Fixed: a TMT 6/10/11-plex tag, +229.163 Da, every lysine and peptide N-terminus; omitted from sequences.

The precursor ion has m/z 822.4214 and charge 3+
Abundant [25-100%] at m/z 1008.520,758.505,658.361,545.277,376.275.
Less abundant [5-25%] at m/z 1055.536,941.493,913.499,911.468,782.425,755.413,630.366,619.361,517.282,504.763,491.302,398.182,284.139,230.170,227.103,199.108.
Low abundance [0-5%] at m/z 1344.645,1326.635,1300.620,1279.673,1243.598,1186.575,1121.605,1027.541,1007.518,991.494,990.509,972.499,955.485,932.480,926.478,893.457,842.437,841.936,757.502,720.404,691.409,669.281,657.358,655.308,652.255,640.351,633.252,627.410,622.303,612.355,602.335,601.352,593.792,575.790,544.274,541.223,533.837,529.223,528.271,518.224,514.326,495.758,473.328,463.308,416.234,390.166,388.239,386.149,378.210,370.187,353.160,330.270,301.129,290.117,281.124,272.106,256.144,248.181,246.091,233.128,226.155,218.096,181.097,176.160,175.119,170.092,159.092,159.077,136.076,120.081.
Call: GEEIPWNMGTLPEYQDK, 99%
Mods: only the fixed ones
Molecular formula: C105[13C]8H171N23[15N]2O34S
Theoretical neutral mass: 2464.2350 Da
Explained intensity: 82%
Bond coverage: 15 of 16
Protein match: LD24657p (DmP29, Q9W0X3)
Fragment matches: 136.076 = Imm-Y, 159.077 = int(GT), 159.092 = Imm-W, 199.108 = int(PE-CO), 218.096 = int(NM-CO), 227.103 = int(PE), 230.170 = cleaved tag, 246.091 = int(NM), 256.144 = int(PW-CO), 272.106 = int(MGT-H2O), 284.139 = int(PW), 290.117 = int(MGT), 301.129 = int(WN), 376.275 = y1, 388.239 = a2, 390.166 = int(PEY), 398.182 = int(PWN), 416.234 = b2, 491.302 = y2, 495.758 = y6-H2O^2+, 504.763 = y6^2+, 517.282 = a3, 518.224 = int(PEYQ), 529.223 = int(PWNM), 545.277 = b3, 601.352 = y3-H2O, 602.335 = y3-NH3, 619.361 = y3, 630.366 = a4, 633.252 = int(PEYQD), 658.361 = b4, 755.413 = b5, 782.425 = y4, 893.457 = y5-H2O, 911.468 = y5, 913.499 = a6, 941.493 = b6, 990.509 = y6-H2O, 991.494 = y6-NH3, 1008.520 = y6, 1027.541 = a7, 1055.536 = b7, 1121.605 = y7, 1186.575 = b8, 1243.598 = b9, 1279.673 = y9, 1326.635 = b10-H2O, 1344.645 = b10

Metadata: Source organism: Drosophila melanogaster. Sample details: run type: fraction series; strain: w1118; material: thorax (skeletal muscle), male; mixed conditions: age 1 week and 8 weeks; fraction: 13. Proteins were digested with trypsin. The instrument in this experiment was Orbitrap Fusion; ions were fragmented by HCD.